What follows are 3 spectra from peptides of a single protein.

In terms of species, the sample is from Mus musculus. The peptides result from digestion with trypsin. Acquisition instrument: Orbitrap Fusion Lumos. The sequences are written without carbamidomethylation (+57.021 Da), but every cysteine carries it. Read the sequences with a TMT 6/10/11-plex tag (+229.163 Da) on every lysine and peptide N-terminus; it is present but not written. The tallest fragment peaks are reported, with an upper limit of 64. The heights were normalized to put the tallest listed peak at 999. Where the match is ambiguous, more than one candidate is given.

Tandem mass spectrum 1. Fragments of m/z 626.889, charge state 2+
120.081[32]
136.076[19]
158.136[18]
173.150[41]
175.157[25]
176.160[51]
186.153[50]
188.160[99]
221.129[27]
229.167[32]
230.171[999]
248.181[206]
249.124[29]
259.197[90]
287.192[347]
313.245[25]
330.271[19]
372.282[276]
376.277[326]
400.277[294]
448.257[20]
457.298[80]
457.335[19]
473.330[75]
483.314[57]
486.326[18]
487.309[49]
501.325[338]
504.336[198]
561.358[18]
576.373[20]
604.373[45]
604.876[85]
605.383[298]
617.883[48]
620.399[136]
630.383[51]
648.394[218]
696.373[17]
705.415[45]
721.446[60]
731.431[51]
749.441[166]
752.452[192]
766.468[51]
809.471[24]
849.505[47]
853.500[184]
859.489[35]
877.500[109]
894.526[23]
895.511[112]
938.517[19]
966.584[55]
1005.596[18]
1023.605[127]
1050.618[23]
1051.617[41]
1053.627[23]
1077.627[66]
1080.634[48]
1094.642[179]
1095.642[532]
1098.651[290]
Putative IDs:
1. GLTFTQK	0.99
Peak labels: 376.277 is y1; 504.336 is y2; 605.383 is y3; 752.452 is y4; 853.500 is y5; 966.584 is y6; 287.192 is b1; 400.277 is b2; 501.325 is b3; 648.394 is b4; 749.441 is b5; 877.500 is b6; 486.326 is y2-H2O; 487.309 is y2-NH3; 483.314 is b3-H2O; 630.383 is b4-H2O; 731.431 is b5-H2O; 859.489 is b6-H2O; 259.197 is a1; 372.282 is a2; 473.330 is a3; 620.399 is a4; 721.446 is a5; 849.505 is a6; 617.883 is prec-H2O++; 221.129 is int TF-CO; 249.124 is int TF; 120.081 is F immonium; 230.171 is tag ion

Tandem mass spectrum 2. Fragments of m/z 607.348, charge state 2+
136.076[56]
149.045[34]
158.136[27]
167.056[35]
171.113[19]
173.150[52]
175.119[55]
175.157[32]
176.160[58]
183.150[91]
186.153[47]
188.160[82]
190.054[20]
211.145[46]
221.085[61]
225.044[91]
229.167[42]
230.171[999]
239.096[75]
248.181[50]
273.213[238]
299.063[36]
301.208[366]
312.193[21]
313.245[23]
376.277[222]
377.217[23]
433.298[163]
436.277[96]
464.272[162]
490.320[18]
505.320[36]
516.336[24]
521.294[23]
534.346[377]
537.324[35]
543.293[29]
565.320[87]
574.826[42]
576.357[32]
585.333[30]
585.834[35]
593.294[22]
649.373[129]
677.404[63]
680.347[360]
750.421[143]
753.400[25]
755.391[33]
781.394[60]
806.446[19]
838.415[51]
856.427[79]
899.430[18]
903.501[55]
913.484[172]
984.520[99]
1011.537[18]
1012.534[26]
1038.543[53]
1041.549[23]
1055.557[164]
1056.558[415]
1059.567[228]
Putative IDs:
1. AYTDTGK	0.99
Peak labels: 376.277 is y1; 433.298 is y2; 534.346 is y3; 649.373 is y4; 750.421 is y5; 913.484 is y6; 301.208 is b1; 464.272 is b2; 565.320 is b3; 680.347 is b4; 781.394 is b5; 838.415 is b6; 516.336 is y3-H2O; 273.213 is a1; 436.277 is a2; 537.324 is a3; 753.400 is a5; 136.076 is Y immonium; 230.171 is tag ion

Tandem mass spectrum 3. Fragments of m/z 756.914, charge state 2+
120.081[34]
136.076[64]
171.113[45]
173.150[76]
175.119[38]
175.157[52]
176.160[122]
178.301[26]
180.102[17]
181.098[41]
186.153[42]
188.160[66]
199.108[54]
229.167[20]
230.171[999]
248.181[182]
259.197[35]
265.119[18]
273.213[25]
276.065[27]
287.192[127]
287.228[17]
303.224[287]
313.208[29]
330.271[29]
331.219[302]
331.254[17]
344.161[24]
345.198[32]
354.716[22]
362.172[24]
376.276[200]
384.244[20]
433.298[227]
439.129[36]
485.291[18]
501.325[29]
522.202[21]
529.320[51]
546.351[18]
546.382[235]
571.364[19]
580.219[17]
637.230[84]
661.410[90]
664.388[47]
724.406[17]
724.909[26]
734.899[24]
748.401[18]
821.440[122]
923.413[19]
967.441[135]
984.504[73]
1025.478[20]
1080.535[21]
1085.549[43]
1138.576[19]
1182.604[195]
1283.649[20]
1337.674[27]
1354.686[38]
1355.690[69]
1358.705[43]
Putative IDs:
1. TPTYCDLGK	0.99
Peak labels: 376.276 is y1; 433.298 is y2; 546.382 is y3; 661.410 is y4; 821.440 is y5; 984.504 is y6; 1085.549 is y7; 1182.604 is y8; 331.219 is b1; 529.320 is b3; 967.441 is b6; 1080.535 is b7; 303.224 is a1; 501.325 is a3; 748.401 is prec-NH3++; 171.113 is int LG; 181.098 is int PT-H2O; 199.108 is int PT; 265.119 is int TY; 276.065 is int CD; 344.161 is int PTY-H2O; 362.172 is int PTY; 439.129 is int YCD; 522.202 is int PTYC; 637.230 is int PTYCD; 136.076 is Y immonium; 230.171 is tag ion

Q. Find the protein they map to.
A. Non-selective voltage-gated ion channel VDAC3 (Vdac3, Q60931).

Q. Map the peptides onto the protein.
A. TPTYCDLGK (4-12), AYTDTGK (47-53), GLTFTQK (68-74).

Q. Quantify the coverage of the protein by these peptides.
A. In residues: 23 of 283, or 8%.